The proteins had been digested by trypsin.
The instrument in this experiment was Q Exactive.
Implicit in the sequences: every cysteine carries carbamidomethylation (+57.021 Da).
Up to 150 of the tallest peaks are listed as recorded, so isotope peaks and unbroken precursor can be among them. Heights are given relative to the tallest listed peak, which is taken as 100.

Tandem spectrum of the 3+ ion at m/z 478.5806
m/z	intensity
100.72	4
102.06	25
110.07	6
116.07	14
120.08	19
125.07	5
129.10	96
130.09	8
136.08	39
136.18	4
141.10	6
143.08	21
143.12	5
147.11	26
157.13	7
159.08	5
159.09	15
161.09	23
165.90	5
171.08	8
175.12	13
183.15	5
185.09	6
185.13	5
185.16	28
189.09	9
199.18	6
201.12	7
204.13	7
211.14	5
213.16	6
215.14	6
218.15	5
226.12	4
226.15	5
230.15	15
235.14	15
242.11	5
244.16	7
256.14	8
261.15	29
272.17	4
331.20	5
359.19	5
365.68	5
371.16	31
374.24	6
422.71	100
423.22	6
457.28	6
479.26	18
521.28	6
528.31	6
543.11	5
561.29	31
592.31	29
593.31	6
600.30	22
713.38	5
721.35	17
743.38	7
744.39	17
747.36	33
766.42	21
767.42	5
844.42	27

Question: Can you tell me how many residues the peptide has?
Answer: 13 amino acid residues.

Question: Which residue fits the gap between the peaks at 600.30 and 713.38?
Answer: Gap 113.08: leucine or isoleucine (L/I), residue mass 113.08.

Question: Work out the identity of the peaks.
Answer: 147.11 is y1, 261.15 is y2, 374.24 is y3, 521.28 is y4, 592.31 is y5, 721.35 is y6, 230.15 is b2, 600.30 is b6, 713.38 is b7, 129.10 is y1-H2O, 130.09 is y1-NH3, 457.28 is y4-CH4SO, 528.31 is y5-CH4SO, 102.06 is imm E, 593.31 is y5 13C

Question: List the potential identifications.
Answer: TKPSADLEAM[Oxidation]INK
Certainty: almost certain

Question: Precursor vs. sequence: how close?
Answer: The calculated value is m/z 478.5817, and the resulting error is -2.2 ppm.

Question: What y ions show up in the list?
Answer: y1, y2, y3, y4, y5 and y6.